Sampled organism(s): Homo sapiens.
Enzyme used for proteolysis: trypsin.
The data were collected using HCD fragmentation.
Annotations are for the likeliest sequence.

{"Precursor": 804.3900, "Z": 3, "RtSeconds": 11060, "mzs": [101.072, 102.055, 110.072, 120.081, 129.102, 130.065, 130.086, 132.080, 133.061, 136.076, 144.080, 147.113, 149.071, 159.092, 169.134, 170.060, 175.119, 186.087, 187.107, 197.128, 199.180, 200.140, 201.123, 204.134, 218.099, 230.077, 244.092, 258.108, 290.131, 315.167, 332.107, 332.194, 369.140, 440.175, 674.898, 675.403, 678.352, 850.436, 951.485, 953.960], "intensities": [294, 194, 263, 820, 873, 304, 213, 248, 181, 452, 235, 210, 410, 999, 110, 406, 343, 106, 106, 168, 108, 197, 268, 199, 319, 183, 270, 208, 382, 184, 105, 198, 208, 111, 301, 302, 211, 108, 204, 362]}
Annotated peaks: y1 147.11, y2 204.13, y3 332.19, y6 678.35, y8 850.44, y9 951.49, y1-H2O 129.10, y1-NH3 130.09, y2-NH3 187.11, y3-NH3 315.17, a2 290.13, Imm-Q 101.07, Imm-E 102.06, Imm-F 120.08, Imm-W 159.09
Sequence: WMEEQAQ(deam)SLIDKTTAAFQQGK 45%; or WMEEQ(deam)AQSLIDKTTAAFQQGK 40%; or WMEEQAQSLIDKTTAAFQQGK via the M+1 peak 5%
Organism: Homo sapiens | Measured neutral mass: 2410.148 Da